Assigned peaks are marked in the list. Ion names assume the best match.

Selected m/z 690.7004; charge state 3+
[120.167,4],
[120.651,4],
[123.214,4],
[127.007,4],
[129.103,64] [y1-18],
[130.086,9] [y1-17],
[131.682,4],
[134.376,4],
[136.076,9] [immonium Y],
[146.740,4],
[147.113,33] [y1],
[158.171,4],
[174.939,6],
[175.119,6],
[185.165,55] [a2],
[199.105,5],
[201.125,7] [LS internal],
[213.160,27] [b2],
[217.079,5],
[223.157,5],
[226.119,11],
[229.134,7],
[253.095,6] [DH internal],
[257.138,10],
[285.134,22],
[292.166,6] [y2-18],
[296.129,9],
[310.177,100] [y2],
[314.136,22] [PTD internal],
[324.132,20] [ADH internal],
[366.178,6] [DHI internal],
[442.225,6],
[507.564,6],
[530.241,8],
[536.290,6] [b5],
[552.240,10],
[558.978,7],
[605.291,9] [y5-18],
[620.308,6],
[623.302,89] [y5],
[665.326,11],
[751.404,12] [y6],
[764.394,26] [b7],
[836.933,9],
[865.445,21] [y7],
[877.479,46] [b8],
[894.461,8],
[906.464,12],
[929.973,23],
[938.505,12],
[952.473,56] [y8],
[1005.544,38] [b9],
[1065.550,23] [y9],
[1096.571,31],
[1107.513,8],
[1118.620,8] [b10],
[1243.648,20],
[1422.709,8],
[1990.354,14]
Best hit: VLADHIDIQLSNKPTDYK
Confidence in the match: confident, 99%
PTMs: none; Molecular formula: C92H148N24O30; Theoretical neutral mass: 2069.0793 Da; Precursor error: +0.0 ppm; Backbone bonds with an ion: 11 of 17; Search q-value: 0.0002; Source protein: tRNA (32-2'-O)-methyltransferase regulator THADA (LOC113495912, A0A7E5VR07); Protein positions: 111-128; Precursor neutral mass: 2069.079 Da; Order taken from the database: V1-L2, A3-H5, I6-D7, P14-D16

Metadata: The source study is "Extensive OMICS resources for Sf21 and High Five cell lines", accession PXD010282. Species listed for the study: Spodoptera frugiperda and Trichoplusia ni. Sample conditions: strain: High Five; material: cells; extract: tryptic peptides, high pH reversed-phase prefractionated; method: MaxQuant Andromeda peak list, HCD FTMS. Proteins were proteolysed with trypsin. The software merged each recognised isotope cluster into one peak at charge 1.